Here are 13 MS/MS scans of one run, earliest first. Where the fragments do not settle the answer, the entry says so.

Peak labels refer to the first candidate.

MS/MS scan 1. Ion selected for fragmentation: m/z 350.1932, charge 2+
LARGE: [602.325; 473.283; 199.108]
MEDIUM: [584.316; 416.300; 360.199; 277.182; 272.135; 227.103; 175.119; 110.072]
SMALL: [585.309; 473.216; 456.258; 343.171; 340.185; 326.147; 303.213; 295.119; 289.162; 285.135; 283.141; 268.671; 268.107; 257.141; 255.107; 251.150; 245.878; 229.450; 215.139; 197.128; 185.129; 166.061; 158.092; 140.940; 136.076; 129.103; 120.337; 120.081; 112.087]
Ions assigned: -
Leading candidate: no confident match

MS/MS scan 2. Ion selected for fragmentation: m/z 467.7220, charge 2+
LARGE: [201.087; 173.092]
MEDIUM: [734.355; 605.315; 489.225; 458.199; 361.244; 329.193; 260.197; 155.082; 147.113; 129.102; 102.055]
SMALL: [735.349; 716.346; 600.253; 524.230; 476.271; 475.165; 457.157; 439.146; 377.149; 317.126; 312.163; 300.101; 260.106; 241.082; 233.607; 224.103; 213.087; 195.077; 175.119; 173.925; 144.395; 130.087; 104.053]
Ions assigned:
Imm-E: 102.055
y(1)-H2O: 129.102
y(1)-NH3: 130.087
y(1): 147.113
a(2): 173.092
b(2): 201.087
y(2): 260.197
y(3): 361.244
int. EEDT: 475.165
y(4): 476.271
y(5): 605.315
y(6)-H2O: 716.346
y(6): 734.355
Leading candidate: AEEEDTIK (98%)
Chemical formula: C38H63N9O18

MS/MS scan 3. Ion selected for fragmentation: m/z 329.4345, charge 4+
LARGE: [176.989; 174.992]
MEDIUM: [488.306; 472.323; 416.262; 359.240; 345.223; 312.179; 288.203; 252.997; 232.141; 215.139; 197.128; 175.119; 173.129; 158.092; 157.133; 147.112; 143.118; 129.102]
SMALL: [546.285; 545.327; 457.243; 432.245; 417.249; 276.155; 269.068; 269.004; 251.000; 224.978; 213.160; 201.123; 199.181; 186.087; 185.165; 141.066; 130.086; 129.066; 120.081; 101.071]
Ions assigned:
Imm-Q: 101.071
a(2): 158.092
y(1): 175.119
b(2): 186.087
y(2): 232.141
y(3): 345.223
b(8)++: 457.243
Leading candidate: GQKYPLPEGIGR (75%)

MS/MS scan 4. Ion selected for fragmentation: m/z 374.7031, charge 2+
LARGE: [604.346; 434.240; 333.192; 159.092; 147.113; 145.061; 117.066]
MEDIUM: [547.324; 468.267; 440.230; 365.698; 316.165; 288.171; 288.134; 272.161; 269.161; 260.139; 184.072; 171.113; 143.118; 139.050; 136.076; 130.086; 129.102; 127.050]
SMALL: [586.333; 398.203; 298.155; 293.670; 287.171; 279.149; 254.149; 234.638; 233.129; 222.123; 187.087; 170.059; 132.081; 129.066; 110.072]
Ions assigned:
a(2): 117.066
b(2)-H2O: 127.050
y(1)-H2O: 129.102
y(1)-NH3: 130.086
int. GL-CO: 143.118
b(2): 145.061
y(1): 147.113
Imm-W: 159.092
int. GL: 171.113
b(3)-H2O: 184.072
int. GLT-H2O: 254.149
int. TW-CO: 260.139
int. GLT: 272.161
int. TW: 288.134
y(5)-H2O++: 293.670
y(2)-NH3: 316.165
y(2): 333.192
parent-H2O++: 365.698
b(5)-H2O: 398.203
y(3): 434.240
y(4): 547.324
y(5)-H2O: 586.333
y(5): 604.346
Leading candidate: GSGLTWK (90%)
Chemical formula: C34H53N9O10

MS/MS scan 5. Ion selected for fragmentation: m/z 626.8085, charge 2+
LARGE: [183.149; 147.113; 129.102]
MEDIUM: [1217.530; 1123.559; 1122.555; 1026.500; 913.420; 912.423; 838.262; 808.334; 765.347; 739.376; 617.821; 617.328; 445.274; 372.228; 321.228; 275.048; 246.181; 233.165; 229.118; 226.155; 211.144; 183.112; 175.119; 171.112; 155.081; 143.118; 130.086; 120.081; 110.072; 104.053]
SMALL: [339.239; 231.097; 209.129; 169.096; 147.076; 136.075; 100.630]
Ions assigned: -
Leading candidate: no reliable match

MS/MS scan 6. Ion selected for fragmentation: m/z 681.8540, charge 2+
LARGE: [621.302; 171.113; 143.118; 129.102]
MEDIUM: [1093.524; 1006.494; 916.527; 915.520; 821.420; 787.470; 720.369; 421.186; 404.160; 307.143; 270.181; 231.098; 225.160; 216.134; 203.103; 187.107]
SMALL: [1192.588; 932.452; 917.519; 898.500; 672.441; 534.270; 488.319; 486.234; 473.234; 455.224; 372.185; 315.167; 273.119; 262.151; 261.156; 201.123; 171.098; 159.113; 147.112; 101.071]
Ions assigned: -
Leading candidate: unknown

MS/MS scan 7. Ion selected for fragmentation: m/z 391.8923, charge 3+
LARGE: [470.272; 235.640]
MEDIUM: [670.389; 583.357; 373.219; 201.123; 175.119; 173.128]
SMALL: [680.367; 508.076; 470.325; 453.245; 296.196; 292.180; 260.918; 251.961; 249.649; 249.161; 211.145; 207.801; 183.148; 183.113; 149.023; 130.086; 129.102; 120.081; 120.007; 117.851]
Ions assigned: -
Leading candidate: none found

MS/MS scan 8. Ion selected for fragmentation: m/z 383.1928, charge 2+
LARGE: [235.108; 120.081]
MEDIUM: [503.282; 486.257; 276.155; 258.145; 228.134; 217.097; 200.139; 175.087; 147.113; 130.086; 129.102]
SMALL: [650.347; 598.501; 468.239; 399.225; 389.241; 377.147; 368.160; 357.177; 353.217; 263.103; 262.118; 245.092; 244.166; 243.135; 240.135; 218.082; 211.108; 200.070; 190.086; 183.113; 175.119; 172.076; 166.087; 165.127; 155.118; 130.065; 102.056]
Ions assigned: -
Leading candidate: unassigned

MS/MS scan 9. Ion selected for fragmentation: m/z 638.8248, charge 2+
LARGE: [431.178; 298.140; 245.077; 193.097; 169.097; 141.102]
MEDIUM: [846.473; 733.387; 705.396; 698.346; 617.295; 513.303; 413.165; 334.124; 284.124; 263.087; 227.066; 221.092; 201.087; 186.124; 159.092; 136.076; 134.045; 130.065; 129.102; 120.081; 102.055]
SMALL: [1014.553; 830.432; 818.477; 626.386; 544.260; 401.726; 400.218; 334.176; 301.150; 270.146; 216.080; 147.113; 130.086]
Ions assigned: -
Leading candidate: unassigned

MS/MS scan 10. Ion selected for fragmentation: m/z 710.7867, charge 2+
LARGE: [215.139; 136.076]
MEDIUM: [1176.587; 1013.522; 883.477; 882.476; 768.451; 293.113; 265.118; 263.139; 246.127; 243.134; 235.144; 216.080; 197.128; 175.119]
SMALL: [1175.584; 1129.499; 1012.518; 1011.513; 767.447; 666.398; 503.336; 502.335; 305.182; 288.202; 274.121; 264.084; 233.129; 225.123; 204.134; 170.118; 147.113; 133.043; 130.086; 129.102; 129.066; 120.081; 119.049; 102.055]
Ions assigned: -
Leading candidate: not identified

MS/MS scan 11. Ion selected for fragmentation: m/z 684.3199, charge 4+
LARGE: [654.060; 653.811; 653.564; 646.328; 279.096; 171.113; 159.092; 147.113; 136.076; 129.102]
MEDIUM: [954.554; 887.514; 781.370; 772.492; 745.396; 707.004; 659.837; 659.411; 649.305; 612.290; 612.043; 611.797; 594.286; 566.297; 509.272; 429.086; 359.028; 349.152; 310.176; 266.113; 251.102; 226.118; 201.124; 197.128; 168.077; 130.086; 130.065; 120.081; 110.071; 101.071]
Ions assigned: -
Leading candidate: unknown

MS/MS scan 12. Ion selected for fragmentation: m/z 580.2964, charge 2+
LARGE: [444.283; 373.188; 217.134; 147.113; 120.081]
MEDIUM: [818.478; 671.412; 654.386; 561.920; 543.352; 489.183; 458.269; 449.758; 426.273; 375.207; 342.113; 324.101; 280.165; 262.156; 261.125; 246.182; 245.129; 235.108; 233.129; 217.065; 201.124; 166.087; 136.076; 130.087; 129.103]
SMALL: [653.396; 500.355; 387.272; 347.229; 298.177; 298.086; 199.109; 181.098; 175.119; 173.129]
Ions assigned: -
Leading candidate: no reliable match

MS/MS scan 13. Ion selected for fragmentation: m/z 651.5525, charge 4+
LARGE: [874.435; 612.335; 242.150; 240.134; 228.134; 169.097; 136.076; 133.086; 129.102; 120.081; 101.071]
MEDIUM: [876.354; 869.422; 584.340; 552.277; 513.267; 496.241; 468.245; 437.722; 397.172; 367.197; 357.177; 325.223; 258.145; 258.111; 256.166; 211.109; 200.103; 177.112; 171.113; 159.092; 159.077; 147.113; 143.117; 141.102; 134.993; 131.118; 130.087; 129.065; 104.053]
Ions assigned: -
Leading candidate: not identified

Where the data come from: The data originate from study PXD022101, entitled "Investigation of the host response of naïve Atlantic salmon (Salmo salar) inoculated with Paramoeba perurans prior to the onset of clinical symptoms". The biological source of the sample is Salmo salar. The sample: material: blood serum. Cleaved with trypsin. The instrument in this experiment was Q Exactive; ions were fragmented by HCD.